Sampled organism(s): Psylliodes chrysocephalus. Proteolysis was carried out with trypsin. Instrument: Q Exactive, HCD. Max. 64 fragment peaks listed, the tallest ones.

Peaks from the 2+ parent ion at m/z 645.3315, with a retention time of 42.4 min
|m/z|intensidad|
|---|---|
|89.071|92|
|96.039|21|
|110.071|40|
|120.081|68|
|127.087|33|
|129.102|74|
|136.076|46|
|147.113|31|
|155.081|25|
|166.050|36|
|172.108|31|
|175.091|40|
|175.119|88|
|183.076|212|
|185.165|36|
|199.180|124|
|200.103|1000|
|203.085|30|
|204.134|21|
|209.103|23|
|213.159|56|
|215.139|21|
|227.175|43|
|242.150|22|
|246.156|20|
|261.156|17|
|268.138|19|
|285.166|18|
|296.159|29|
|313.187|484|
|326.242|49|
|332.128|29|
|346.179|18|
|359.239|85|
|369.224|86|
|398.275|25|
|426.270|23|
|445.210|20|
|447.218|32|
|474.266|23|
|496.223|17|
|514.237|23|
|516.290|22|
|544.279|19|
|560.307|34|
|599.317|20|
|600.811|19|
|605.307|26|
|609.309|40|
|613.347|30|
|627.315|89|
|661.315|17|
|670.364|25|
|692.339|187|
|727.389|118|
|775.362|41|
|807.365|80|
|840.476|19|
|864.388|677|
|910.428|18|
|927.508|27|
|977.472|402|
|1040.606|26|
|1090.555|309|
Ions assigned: 175.119 y(1), 246.156 y(2), 359.239 y(3), 474.266 y(4), 605.307 y(5), 692.339 y(6), 807.365 y(7), 864.388 y(8), 977.472 y(9), 1090.555 y(10), 200.103 b(2), 313.187 b(3), 426.270 b(4), 600.811 y(11)-H2O^2+, 183.076 b(2)-NH3, 296.159 b(3)-NH3, 172.108 a(2), 398.275 a(4), 199.180 internal LI-CO, 227.175 internal LI, 242.150 internal QL
Sequence: AQLIGDSMDLAR - confident
Molecular formula: C53H92N16O19S
Precursor mass error: +3.0 ppm
Intensity explained: 71%
Bonds covered: 10 of 11
Protein match: Aminopeptidase N (PSYICH_LOCUS12942, A0A9P0GJL7)
Taxon: Psylliodes chrysocephalus
Neutral mass: 1288.648 Da
Probably co-isolated: AMEIVLTGNQVNAQDAEK (3+), giving 147.113 y(1), 203.085 b(2), 332.128 b(3), 445.210 b(4), 544.279 b(5), 661.315 y(6), 775.362 y(7)